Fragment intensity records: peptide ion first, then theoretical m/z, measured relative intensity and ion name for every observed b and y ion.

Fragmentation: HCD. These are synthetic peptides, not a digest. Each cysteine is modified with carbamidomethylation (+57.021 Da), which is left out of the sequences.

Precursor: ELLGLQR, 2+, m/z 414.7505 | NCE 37
#1 175.119 [29] [y1]
#2 243.134 [8] [b2]
#3 303.178 [15] [y2]
#4 416.262 [12] [y3]
#5 473.283 [100] [y4]
#6 586.367 [48] [y5]
#7 699.451 [2] [y6]

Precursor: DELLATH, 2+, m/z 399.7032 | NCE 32
#1 156.077 [100] [y1]
#2 221.126 [2] [y4++]
#3 245.077 [64] [b2]
#4 257.124 [51] [y2]
#5 328.162 [41] [y3]
#6 358.161 [4] [b3]
#7 441.246 [34] [y4]
#8 554.330 [18] [y5]

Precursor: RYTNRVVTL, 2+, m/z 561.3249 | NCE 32
#1 132.102 [23] [y1]
#2 233.150 [71] [y2]
#3 320.172 [22] [b2]
#4 346.185 [100] [b5++]
#5 395.720 [24] [b6++]
#6 421.219 [26] [b3]
#7 445.254 [31] [b7++]
#8 483.274 [12] [y8++]
#9 495.778 [34] [b8++]
#10 535.262 [31] [b4]